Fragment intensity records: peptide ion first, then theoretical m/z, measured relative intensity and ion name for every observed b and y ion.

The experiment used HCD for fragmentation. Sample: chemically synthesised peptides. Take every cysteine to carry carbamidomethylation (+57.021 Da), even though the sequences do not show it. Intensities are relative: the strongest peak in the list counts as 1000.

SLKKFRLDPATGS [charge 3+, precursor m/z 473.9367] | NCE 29
106.050;660 "y1"
163.071;620 "y2"
201.123;160 "b2"
264.119;120 "y3"
380.745;30 "b6++"
432.209;30 "y5"
457.313;20 "b4"
494.801;730 "b8++"
543.327;150 "b9++"
578.846;1000 "b10++"
629.369;720 "b11++"
657.880;450 "b12++"
988.594;170 "b8"

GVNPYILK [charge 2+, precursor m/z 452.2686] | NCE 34
136.074;320 "immonium Y"
147.113;500 "y1"
157.097;520 "b2"
260.197;440 "y2"
271.140;110 "b3"
317.202;330 "y5++"
373.281;440 "y3"
536.344;240 "y4"
633.397;1000 "y5"
747.440;780 "y6"
846.508;20 "y7"

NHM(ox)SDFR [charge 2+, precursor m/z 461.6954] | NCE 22
175.119;30 "y1"
252.109;330 "b2"
322.187;1000 "y2"
399.145;50 "b3"
404.674;270 "y6++"
524.246;100 "y4"
601.203;500 "b5"
671.282;270 "y5"

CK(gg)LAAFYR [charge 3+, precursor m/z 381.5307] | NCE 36
175.119;810 "y1"
202.092;20 "b2++"
243.129;130 "y3++"
338.182;1000 "y2"
403.176;170 "b2"
485.251;910 "y3"
516.260;150 "b3"
556.288;880 "y4"
587.297;40 "b4"
627.325;470 "y5"
740.409;220 "y6"

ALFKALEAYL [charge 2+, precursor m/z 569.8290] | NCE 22
132.102;260 "y1"
185.128;90 "b2"
295.165;290 "y2"
332.197;20 "b3"
366.202;50 "y3"
387.231;10 "b7++"
422.750;130 "b8++"
460.292;10 "b4"
477.768;20 "y8++"
495.245;60 "y4"
504.282;110 "b9++"
531.329;20 "b5"
644.413;90 "b6"
773.456;150 "b7"
807.461;40 "y7"
844.493;1000 "b8"
954.529;190 "y8"
1007.556;470 "b9"

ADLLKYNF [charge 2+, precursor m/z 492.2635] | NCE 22
166.086;590 "y1"
187.071;770 "b2"
280.129;90 "y2"
300.155;630 "b3"
399.231;750 "y6++"
409.724;60 "b7++"
413.239;170 "b4"
443.193;100 "y3"
456.745;50 "y7++"
541.334;30 "b5"
571.287;690 "y4"
684.372;1000 "y5"
704.398;80 "b6"
797.456;680 "y6"
818.441;350 "b7"
912.483;150 "y7"

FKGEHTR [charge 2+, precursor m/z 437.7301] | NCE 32
175.119;60 "y1"
276.167;80 "y2"
300.150;20 "b5++"
364.196;240 "y6++"
413.226;110 "y3"
542.268;50 "y4"
599.290;1000 "y5"
727.385;90 "y6"

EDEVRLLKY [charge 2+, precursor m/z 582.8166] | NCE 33
182.081;310 "y1"
245.077;30 "b2"
310.176;450 "y2"
371.690;20 "b6++"
374.119;30 "b3"
396.261;20 "y6++"
492.280;80 "b8++"
518.295;30 "y8++"
629.289;360 "b5"
692.445;50 "y5"
742.373;740 "b6"
791.514;40 "y6"
855.457;1000 "b7"
920.556;50 "y7"
983.552;120 "b8"
1035.583;30 "y8"

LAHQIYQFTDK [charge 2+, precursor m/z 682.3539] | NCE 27
147.113;50 "y1"
185.128;10 "b2"
262.140;60 "y2"
322.187;210 "b3"
363.187;60 "y3"
450.246;120 "b4"
510.256;70 "y4"
563.330;100 "b5"
590.293;1000 "y9++"
625.812;160 "y10++"
638.314;40 "y5"
726.393;30 "b6"
801.378;160 "y6"
854.452;40 "b7"
914.462;170 "y7"
1001.520;30 "b8"
1042.520;220 "y8"
1102.568;20 "b9"
1179.579;30 "y9"
1217.595;20 "b10"

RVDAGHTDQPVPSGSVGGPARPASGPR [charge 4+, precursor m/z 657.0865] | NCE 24
426.702;95 "b8++"
483.923;95 "y16+++"
490.731;333 "b9++"
539.257;95 "b10++"
588.791;476 "b11++"
725.381;1000 "y16++"
823.442;286 "y18++"
980.454;48 "b9"